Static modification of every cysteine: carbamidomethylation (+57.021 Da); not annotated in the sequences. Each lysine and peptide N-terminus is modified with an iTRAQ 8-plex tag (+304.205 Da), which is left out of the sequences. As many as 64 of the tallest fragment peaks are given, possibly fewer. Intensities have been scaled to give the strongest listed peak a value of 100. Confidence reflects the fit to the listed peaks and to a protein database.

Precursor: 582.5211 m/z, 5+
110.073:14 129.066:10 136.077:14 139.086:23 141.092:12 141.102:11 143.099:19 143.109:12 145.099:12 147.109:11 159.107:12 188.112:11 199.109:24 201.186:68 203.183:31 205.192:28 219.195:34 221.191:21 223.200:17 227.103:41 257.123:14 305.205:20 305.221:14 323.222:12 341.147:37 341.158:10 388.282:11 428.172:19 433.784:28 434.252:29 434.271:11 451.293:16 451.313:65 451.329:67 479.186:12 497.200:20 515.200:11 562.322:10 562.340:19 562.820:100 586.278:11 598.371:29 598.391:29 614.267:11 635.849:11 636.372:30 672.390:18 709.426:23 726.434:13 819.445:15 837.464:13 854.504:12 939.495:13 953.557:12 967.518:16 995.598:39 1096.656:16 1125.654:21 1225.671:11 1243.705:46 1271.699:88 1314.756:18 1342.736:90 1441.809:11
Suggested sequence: EKEEFAVPENSSVQQFK
Estimated confidence: 0.99
Modified residues: only the fixed ones
Monoisotopic mass: 2907.5746 Da
Precursor error: -1.9 ppm
Explained intensity: 41%
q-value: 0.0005
Labelled peaks: 451.31: y1; 598.39: y2; 726.43: y3; 854.50: y4; 953.56: y5; 819.45: y12 2+; 434.25: b1; 433.78: b2 2+; 995.60: b3; 562.82: b4 2+; 1271.70: b5; 1342.74: b6; 1441.81: b7; 709.43: y3-NH3; 837.46: y4-NH3; 1243.71: a5; 428.17: internal PENS

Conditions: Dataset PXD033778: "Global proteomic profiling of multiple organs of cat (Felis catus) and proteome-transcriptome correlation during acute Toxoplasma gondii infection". Sample origin: Felis catus. Proteolysis was carried out with trypsin. MS used: TripleTOF 5600.